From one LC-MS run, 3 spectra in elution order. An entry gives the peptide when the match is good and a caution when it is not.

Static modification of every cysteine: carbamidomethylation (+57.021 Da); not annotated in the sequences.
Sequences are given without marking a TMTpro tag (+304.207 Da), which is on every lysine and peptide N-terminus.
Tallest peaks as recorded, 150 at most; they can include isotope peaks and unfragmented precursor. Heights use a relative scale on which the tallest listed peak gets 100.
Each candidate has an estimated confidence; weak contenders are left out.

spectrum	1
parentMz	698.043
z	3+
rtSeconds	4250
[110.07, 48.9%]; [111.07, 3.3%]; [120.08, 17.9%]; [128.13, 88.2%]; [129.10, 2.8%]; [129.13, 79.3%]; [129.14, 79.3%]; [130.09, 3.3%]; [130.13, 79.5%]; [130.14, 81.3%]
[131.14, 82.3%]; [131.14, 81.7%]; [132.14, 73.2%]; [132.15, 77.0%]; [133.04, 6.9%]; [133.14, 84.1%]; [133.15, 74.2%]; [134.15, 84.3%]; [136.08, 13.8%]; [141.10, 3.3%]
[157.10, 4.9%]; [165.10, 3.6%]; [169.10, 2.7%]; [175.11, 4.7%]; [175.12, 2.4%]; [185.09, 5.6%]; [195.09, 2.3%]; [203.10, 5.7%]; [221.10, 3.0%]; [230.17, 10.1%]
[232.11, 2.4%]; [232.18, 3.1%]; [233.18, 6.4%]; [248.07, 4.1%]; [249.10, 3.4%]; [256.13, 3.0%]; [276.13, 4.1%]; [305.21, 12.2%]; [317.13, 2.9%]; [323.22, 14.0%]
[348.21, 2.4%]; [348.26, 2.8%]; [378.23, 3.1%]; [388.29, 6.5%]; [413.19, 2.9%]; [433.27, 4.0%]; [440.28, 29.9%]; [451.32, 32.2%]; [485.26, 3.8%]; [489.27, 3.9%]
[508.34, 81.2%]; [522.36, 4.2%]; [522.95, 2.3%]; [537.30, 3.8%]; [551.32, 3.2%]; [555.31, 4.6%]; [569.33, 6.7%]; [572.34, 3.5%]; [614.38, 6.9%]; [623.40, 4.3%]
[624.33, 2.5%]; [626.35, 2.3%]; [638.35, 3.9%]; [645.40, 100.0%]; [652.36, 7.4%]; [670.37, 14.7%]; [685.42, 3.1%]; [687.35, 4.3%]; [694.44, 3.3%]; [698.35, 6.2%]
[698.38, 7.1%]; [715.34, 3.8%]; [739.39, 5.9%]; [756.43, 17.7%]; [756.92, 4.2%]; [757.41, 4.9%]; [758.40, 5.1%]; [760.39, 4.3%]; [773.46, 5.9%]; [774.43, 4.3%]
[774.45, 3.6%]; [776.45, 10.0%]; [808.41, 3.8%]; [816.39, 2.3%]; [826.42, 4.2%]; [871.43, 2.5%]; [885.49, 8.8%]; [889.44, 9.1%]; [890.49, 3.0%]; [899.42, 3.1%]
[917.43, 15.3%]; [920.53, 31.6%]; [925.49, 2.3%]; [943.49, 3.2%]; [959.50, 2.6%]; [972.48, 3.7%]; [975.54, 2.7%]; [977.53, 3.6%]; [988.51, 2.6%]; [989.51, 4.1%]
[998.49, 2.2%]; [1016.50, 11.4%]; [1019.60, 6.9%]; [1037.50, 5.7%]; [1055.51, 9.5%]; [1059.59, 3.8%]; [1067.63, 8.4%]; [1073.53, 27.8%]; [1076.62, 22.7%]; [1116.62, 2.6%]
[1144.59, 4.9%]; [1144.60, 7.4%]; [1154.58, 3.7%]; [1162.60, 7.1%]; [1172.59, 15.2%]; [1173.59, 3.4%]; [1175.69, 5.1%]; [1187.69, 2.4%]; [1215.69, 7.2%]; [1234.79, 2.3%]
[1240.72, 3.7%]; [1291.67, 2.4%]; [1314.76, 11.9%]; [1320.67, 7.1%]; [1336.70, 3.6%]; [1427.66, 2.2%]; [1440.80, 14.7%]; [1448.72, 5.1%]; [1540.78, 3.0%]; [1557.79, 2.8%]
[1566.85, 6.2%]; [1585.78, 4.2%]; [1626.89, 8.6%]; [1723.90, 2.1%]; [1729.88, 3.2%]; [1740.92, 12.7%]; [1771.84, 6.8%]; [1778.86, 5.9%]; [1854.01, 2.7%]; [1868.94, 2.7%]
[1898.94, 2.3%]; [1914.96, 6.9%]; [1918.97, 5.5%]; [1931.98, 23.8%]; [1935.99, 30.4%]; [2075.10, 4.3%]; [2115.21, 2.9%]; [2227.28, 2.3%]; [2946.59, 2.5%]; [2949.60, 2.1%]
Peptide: TTYSCVGVFQHGK [85%]; TYTSCVGVFQHGK [15%]
Two adjacent residues could be the other way round.
Calculated monoisotopic mass: 2091.1068 Da | Share of listed intensity explained: 75% | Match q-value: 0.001 | Termini: one end was not made by the enzyme
Fragment ions (best match): immonium H (110.07), immonium H iso1 (111.07), immonium F (120.08), reporter (128.13), int(VG-CO) (129.10), reporter (129.13), reporter (129.14), reporter (130.13), reporter (130.14), reporter (131.14), reporter (131.14), reporter (132.14), reporter (132.15), immonium C(cam) (133.04), reporter (133.14), reporter (133.15), reporter (134.15), immonium Y (136.08), int(VG) (157.10), int(HG) (195.09), int(SC) (248.07), int(FQ) (276.13), cleaved tag (305.21), int(CVG) (317.13), int(FQH) (413.19), y1 (451.32), y2 (508.34), y3 (645.40), b3-H2O (652.36), b3 (670.37), b4-H2O (739.39), y4-NH3 (756.43), b4 (757.41), y4 (773.46), a5 (889.44), b5-H2O (899.42), b5 (917.43), y5 (920.53), a6 (988.51), b6-H2O (998.49), b6 (1016.50), y6 (1019.60), b7-H2O (1055.51), y7-NH3 (1059.59), b7 (1073.53), y7 (1076.62), a8 (1144.60), b8-H2O (1154.58), b8 (1172.59), b8 iso1 (1173.59), y8 (1175.69)

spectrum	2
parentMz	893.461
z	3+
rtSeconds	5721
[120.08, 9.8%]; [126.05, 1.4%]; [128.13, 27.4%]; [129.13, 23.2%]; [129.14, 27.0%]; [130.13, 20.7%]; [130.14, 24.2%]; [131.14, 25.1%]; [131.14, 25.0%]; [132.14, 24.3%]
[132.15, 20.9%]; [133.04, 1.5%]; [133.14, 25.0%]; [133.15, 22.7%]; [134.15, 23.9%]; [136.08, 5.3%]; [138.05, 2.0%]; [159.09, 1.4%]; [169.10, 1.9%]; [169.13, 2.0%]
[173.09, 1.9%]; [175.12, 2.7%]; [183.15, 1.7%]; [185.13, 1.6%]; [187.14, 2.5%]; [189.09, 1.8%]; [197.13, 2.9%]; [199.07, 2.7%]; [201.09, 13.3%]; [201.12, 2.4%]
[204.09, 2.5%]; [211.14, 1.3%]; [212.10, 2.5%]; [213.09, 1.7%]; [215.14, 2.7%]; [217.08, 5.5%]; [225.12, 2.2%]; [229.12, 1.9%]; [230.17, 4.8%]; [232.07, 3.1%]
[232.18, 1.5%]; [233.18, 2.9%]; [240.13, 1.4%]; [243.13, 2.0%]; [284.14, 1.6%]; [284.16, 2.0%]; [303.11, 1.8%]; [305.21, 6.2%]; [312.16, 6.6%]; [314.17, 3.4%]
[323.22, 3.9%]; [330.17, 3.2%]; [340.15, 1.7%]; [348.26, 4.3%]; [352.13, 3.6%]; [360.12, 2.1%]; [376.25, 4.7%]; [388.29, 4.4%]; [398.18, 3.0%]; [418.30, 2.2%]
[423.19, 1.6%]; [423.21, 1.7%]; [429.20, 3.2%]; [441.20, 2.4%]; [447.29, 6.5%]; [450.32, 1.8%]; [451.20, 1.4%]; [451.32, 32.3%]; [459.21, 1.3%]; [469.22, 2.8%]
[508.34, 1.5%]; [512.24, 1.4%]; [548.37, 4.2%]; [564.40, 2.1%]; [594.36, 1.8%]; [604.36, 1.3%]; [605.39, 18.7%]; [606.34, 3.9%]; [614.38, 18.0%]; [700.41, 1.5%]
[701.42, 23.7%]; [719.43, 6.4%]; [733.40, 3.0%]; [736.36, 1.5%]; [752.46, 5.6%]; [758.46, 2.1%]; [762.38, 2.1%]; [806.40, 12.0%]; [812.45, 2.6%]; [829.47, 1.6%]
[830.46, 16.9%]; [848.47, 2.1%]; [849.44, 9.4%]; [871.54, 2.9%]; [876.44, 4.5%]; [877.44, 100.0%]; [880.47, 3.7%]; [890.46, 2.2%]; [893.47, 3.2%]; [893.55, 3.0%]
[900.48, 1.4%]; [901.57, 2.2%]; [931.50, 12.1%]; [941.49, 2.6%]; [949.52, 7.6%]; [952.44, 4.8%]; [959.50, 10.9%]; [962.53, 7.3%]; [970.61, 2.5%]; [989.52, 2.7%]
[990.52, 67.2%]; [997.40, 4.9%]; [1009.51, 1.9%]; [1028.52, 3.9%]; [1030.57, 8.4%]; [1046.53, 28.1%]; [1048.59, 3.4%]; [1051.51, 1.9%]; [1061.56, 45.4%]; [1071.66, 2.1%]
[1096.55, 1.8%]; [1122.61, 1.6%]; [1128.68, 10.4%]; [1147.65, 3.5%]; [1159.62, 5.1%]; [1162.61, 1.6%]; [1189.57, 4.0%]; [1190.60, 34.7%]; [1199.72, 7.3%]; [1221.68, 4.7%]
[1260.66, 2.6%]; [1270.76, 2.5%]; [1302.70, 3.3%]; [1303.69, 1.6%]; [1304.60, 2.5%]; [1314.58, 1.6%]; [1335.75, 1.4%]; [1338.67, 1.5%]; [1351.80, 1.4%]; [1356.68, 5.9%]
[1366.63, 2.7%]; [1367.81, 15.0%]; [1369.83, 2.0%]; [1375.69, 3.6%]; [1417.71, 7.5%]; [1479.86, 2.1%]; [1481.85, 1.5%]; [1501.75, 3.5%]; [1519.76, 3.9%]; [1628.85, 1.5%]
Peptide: AAFD[-18.0106]DAIAELDTLSEESYK [45%]; AAFDD[-18.0106]AIAELDTLSEESYK [45%]
Positional isomers that this scan does not fully resolve.
Species: Rattus norvegicus
Fragment ions (best match): immonium F (120.08), reporter (128.13), reporter (129.13), reporter (129.14), reporter (130.13), reporter (130.14), reporter (131.14), reporter (131.14), reporter (132.14), reporter (132.15), reporter (133.14), reporter (133.15), reporter (134.15), immonium Y (136.08), int(AE-CO) (173.09), int(AI) (185.13), int(TL-CO) (187.14), int(DT-CO) (189.09), int(TL-H2O) (197.13), int(DT-H2O) (199.07), int(AE) (201.09), int(LS) (201.12), int(TL) (215.14), int(DT) (217.08), int(EL-H2O) (225.12), int(LD) (229.12), int(EL) (243.13), cleaved tag (305.21), int(LDT-H2O) (312.16), int(IAE) (314.17), int(LDT) (330.17), a1 (348.26), int(FD[-18.0106]D) (360.12), b1 (376.25), int(AELD) (429.20), b2 (447.29), y1 (451.32), int(ELDT) (459.21), b3 (594.36), y2 (614.38), y3 (701.42), b5 (806.40), y4-H2O (812.45), y4 (830.46), a6 (849.44), b6 (877.44), p+++ (893.47), y5-H2O (941.49), y5 (959.50), a7 (962.53), b7 (990.52), y6-H2O (1028.52), y6 (1046.53), b8 (1061.56), y7 (1159.62), a9 (1162.61), b9 (1190.60), y8 (1260.66), b10 (1303.69), y9 (1375.69), b12-H2O (1501.75), b12 (1519.76)

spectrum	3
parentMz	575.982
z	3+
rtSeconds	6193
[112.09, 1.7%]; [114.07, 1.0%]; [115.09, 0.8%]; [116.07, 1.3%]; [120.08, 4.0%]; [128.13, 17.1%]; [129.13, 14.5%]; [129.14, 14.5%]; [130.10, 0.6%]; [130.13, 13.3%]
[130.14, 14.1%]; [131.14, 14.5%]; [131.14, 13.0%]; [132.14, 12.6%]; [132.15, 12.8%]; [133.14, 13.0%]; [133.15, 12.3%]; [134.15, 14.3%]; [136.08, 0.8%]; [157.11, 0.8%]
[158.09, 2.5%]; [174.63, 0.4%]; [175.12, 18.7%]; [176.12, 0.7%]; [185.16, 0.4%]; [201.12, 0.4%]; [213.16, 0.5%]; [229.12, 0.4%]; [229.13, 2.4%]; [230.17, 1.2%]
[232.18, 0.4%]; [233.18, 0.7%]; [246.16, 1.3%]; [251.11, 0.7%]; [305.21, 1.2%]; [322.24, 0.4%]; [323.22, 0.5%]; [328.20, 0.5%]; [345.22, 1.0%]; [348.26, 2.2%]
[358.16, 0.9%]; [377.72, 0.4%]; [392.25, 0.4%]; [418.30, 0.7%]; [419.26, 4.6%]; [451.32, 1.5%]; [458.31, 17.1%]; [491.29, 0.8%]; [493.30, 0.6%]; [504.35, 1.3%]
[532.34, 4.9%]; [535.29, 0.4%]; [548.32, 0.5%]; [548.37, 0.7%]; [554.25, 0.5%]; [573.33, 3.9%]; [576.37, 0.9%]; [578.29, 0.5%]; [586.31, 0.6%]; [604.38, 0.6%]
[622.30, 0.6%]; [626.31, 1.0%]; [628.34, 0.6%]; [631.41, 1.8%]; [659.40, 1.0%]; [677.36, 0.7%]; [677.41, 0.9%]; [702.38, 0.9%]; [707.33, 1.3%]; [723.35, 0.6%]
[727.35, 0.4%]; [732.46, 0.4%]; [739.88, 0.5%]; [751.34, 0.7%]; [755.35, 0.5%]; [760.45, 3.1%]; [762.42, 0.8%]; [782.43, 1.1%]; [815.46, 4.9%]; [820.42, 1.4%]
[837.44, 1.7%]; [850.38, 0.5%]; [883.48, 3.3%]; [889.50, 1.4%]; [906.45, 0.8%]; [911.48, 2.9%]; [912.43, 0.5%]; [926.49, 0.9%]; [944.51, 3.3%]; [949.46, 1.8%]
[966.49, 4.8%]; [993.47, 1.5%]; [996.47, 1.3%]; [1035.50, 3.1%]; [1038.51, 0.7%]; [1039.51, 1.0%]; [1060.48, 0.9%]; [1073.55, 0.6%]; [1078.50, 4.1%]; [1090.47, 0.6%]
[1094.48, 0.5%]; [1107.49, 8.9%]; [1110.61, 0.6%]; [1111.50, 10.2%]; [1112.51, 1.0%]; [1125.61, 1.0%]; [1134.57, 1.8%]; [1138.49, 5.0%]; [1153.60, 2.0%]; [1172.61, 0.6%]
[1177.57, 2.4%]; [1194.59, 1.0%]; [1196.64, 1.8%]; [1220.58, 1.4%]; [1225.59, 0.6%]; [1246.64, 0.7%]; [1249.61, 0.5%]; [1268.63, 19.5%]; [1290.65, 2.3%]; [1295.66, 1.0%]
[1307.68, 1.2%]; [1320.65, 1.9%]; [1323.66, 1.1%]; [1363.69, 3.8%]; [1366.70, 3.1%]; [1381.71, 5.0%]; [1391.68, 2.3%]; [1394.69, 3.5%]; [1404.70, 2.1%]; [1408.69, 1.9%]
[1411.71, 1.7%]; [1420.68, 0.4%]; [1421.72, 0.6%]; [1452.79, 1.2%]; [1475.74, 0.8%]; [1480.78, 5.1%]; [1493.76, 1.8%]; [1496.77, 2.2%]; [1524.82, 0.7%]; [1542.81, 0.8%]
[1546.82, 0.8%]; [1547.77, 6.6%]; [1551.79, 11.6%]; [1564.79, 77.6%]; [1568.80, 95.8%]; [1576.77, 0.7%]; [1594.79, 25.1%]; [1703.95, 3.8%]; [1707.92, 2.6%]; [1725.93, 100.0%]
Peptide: NIVEEIEDLVAR, carrying a sodium ion in place of a proton (+21.982 Da) at an undetermined site [90%]
Species: Rattus norvegicus
Fragment ions: immonium R-NH3 (112.09), reporter (128.13), reporter (129.13), reporter (129.14), reporter (130.13), reporter (130.14), reporter (131.14), reporter (131.14), reporter (132.14), reporter (132.15), reporter (133.14), reporter (133.15), reporter (134.15), y1-H2O (157.11), y1-NH3 (158.09), y1 (175.12), y1 iso1 (176.12), y2-NH3 (229.13), y2 (246.16), cleaved tag (305.21), y3-NH3 (328.20), y3 (345.22), int(IED) (358.16), b1 (419.26), y4 (458.31), a2 (504.35), b2 (532.34), y5 (573.33), b3 (631.41), y6 (702.38), a4 (732.46), b4 (760.45), y7 (815.46), a5 (883.48), b5 (911.48), y8-NH3 (949.46), y8 (966.49), y9-NH3 (1078.50), a7 (1125.61), b7 (1153.60), y10-NH3 (1177.57), y10 (1194.59), b8 (1268.63), y11-NH3 (1290.65), y11 (1307.68), b9 (1381.71), a10 (1452.79), b10 (1480.78), p (1725.93)

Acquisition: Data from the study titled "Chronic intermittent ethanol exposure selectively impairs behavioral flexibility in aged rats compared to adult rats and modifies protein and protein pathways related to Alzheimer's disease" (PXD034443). The biological material was derived from Rattus norvegicus. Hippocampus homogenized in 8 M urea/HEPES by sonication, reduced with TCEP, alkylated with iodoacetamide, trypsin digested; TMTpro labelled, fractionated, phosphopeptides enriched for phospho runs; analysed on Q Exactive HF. Protein digestion was performed with trypsin. Measured on Q Exactive HF.